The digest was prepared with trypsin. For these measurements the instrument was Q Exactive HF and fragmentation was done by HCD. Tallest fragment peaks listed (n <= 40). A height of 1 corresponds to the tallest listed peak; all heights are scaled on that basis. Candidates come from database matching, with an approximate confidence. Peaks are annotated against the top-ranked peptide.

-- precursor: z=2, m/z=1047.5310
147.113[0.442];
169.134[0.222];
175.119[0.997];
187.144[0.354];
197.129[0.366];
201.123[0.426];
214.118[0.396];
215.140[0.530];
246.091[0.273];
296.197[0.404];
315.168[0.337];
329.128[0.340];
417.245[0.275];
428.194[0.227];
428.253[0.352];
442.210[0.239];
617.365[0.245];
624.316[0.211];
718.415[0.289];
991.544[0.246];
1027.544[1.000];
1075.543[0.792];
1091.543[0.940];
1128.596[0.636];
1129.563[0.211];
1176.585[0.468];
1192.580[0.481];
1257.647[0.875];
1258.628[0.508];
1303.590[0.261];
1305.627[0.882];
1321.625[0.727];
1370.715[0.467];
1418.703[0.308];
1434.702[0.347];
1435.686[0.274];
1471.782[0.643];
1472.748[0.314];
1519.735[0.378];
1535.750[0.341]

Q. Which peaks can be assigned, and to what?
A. 175.119 y1 +R; 417.245 y3 +LE; 617.365 y5 +TV; 718.415 y6 +T; 1091.543 y9 +PM[+15.9949]E; 1192.580 y10 +T; 1321.625 y11 +E; 1434.702 y12 +I; 1535.750 y13 +T; 215.140 b2 +LT; 428.253 b4 +VN; 1027.544 y9-CH4SO; 1128.596 y10-CH4SO; 1370.715 y12-CH4SO; 197.129 b2-H2O; 296.197 b3-H2O; 187.144 a2; 315.168 internal TVN

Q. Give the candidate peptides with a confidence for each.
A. LTVNMTIETPM[+15.9949]ETTVLER
Confidence in the match: 95%
Runners-up: none found